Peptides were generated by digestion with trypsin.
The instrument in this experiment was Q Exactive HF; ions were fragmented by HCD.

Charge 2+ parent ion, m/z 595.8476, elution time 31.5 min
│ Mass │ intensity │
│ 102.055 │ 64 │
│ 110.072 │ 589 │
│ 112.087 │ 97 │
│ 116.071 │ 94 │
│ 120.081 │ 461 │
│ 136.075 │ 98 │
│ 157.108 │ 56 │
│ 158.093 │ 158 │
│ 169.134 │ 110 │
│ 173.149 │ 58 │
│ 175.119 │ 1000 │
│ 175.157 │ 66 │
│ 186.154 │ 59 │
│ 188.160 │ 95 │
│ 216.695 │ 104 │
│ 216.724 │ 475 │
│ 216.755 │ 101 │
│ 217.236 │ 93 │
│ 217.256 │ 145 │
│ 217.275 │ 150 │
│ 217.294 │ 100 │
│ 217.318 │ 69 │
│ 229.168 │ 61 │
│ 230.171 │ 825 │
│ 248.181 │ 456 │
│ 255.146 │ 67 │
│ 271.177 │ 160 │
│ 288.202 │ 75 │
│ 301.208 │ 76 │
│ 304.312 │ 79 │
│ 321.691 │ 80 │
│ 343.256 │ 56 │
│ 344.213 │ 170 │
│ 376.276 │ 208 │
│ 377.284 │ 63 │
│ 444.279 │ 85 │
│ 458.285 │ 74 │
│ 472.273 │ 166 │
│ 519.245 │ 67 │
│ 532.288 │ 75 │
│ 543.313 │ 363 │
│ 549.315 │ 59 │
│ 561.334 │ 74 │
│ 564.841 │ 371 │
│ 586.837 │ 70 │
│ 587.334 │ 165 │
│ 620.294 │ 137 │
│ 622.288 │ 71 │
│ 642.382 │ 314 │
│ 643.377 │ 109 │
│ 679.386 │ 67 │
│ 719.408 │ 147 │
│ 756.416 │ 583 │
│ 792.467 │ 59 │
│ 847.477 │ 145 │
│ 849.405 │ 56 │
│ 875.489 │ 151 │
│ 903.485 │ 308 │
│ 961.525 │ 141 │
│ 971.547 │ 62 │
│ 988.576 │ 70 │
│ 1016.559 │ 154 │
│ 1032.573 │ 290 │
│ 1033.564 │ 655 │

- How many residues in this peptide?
  Its length is 8 residues.

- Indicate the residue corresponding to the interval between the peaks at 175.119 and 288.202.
  Taking the difference yields 113.083, in agreement with leucine or isoleucine (L/I), residue mass 113.084.

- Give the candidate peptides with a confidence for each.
  [+229.1629]-NQAVNFLR, probability 0.99

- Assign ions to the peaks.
  imm(R-NH3) at 112.087, imm(F) at 120.081, y1-H2O at 157.108, y1-NH3 at 158.093, y1 at 175.119, whole tag at 230.171, y2-NH3 at 271.177, y2 at 288.202, b1 at 344.213, a2 at 444.279, b2 at 472.273, y4-NH3 at 532.288, b3 at 543.313, y4 at 549.315, precursor-H2O++ at 586.837, precursor-NH3++ at 587.334, b4 at 642.382, y6 at 719.408, b5 at 756.416, y7 at 847.477, a6 at 875.489, b6 at 903.485, a7 at 988.576, b7 at 1016.559

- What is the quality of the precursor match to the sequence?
  Against the calculated m/z of 595.8458, the error is +3.0 ppm.

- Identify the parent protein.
  Chmp1b protein (Chmp1b, B4F787), residues 91 to 98.

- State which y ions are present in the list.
  y1, y2, y4, y6 and y7.

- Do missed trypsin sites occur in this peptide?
  It has none.